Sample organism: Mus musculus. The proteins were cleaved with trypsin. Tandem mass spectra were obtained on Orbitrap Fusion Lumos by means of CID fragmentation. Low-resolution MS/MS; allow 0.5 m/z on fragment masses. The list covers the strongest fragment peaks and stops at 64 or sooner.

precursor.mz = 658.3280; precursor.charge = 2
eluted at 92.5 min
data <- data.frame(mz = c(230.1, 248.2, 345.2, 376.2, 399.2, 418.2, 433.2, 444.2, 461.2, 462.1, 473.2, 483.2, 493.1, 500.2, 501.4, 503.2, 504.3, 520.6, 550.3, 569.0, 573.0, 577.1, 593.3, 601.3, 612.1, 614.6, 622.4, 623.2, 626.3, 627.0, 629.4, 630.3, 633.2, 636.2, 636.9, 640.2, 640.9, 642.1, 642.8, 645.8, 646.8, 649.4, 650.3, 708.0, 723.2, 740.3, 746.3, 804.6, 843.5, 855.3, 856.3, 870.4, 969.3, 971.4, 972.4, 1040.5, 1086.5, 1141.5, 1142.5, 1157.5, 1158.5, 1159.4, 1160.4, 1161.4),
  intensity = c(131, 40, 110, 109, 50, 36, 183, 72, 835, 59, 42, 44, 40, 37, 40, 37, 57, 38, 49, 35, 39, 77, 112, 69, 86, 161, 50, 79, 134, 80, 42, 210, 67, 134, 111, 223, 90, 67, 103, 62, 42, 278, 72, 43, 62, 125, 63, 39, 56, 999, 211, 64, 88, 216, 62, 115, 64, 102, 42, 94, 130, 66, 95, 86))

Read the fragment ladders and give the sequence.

The uncharged mass of the precursor at m/z 658.3280 (2+) is 1314.641 Da.

Stepping through the y ions from the C-terminus, beginning from water plus a proton (19.018):
y? 461.2: +442.2 = a gap that this step does not resolve
y? 870.4: +409.2 = a gap that this step does not resolve
y? 971.4: +101.0 = T
What remains between the final y ion and the whole peptide (MH+)? 344.2 = D with the terminal +229.16

b fragments, read from the N-terminus, starting with one proton (1.007):
b1 345.2: +344.2 = D with the terminal +229.16
b3 593.3: +248.1 = a gap that may be F + T, or M(+15.99) + T (this step gives no order)
b4 740.3: +147.0 = F
b5 855.3: +115.0 = D
b6 969.3: +114.0 = N
b7 1040.5: +71.2 = A
b8 1141.5: +101.0 = T
Last b ion to MH+ minus water: 156.1 = R

From b 593.3, y 870.4 and the neutral mass: 147.0 = F

The peptide matched here is (tmt)-DTFFDNATR; its mass is calculated as 1314.641 Da.

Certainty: 0.99
Fragment matches: 855.3 b5 | 461.2 y4 | 649.4 precursor-H2O++ | 971.4 y8 | 856.3 b5 M+1 | 740.3 b4 | 1040.5 b7 | 593.3 b3 | 345.2 b1 | 1141.5 b8 | 969.3 b6 | 444.2 y4-NH3 | 870.4 y7 | 972.4 y8 M+1 | 462.1 y4 M+1 | 1142.5 b8 M+1 | 418.2 a2